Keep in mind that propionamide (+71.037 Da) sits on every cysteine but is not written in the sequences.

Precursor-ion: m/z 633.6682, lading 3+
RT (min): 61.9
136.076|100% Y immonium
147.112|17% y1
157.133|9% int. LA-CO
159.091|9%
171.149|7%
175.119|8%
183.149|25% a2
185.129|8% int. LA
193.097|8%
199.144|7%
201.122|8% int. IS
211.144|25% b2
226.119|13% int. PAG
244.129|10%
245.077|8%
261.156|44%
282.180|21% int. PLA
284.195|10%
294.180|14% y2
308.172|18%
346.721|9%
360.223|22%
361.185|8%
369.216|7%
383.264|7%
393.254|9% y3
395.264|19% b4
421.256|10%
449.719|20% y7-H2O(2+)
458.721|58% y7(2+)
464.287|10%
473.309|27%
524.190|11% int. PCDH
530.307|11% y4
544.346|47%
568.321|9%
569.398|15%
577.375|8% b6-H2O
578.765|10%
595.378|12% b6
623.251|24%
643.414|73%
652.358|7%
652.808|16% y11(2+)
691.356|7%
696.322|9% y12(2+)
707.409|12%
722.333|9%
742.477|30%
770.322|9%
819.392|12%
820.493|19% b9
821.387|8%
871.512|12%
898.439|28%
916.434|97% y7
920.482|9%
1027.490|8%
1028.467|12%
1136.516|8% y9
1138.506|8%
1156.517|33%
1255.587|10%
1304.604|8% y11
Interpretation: LPLAISPAGYPCDHVFK, 99%
Formula: C89H135N21O23S
Precursor error: +3.5 ppm
Bond coverage: 11 of 16
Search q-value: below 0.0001
From protein: Tubulin tyrosine ligase like 12 (TTLL12, Q08E58)
Location: 301-317
Taxon: Bos taurus
Precursor neutral mass: 1897.983 Da
Likely interfering peptide: LGHIFTNDEEVVALVNK, 3+, precursor 633.34. Ions: 261.156 = y2, 308.172 = b3, 360.223 = y3, 421.256 = b4, 473.309 = y4, 544.346 = y5, 568.321 = b5, 643.414 = y6, 742.477 = y7, 898.439 = b8, 1156.517 = b10, 1255.587 = b11

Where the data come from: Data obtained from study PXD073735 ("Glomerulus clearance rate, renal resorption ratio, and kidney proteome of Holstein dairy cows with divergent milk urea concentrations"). The material is from Bos taurus. The proteins underwent trypsin digestion. The spectra were recorded on Q Exactive HF.